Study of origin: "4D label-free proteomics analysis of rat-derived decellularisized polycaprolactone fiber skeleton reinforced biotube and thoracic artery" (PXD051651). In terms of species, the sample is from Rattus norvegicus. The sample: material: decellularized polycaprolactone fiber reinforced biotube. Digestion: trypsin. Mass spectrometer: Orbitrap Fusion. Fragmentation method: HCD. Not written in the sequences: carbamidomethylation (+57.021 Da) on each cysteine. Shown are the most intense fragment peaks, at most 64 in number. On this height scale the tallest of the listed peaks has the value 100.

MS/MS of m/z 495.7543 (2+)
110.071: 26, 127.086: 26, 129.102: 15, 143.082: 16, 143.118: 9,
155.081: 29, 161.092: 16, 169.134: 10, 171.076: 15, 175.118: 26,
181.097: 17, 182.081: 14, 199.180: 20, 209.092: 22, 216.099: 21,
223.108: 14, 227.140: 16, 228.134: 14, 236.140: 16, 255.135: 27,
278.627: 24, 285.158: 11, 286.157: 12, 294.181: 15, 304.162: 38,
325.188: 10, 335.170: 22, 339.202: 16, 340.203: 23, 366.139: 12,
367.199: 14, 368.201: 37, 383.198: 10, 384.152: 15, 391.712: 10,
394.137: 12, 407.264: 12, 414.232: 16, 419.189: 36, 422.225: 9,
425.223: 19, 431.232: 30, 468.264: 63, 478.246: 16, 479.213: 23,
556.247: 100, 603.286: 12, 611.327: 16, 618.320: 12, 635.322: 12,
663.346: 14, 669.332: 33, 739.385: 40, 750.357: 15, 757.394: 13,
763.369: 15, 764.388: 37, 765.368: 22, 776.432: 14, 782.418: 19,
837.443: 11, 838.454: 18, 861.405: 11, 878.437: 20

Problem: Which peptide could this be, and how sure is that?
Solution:
1. [Gln->pyro-Glu]-QPLLHDRE (confident, 99%)

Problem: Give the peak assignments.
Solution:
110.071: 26 [immonium H], 127.086: 26 [?], 129.102: 15 [?], 143.082: 16 [?], 143.118: 9 [?],
155.081: 29 [?], 161.092: 16 [?], 169.134: 10 [?], 171.076: 15 [?], 175.118: 26 [?],
181.097: 17 [a2], 182.081: 14 [?], 199.180: 20 [?], 209.092: 22 [b2], 216.099: 21 [?],
223.108: 14 [?], 227.140: 16 [?], 228.134: 14 [?], 236.140: 16 [?], 255.135: 27 [?],
278.627: 24 [y4++], 285.158: 11 [?], 286.157: 12 [?], 294.181: 15 [a3], 304.162: 38 [y2],
325.188: 10 [?], 335.170: 22 [y5++], 339.202: 16 [?], 340.203: 23 [?], 366.139: 12 [?],
367.199: 14 [?], 368.201: 37 [?], 383.198: 10 [y6-NH3++], 384.152: 15 [?], 391.712: 10 [y6++],
394.137: 12 [?], 407.264: 12 [?], 414.232: 16 [?], 419.189: 36 [y3], 422.225: 9 [b7++],
425.223: 19 [?], 431.232: 30 [y7-H2O++], 468.264: 63 [?], 478.246: 16 [?], 479.213: 23 [?],
556.247: 100 [y4], 603.286: 12 [?], 611.327: 16 [?], 618.320: 12 [?], 635.322: 12 [?],
663.346: 14 [?], 669.332: 33 [y5], 739.385: 40 [?], 750.357: 15 [?], 757.394: 13 [?],
763.369: 15 [?], 764.388: 37 [?], 765.368: 22 [?], 776.432: 14 [?], 782.418: 19 [y6],
837.443: 11 [?], 838.454: 18 [?], 861.405: 11 [?], 878.437: 20 [?]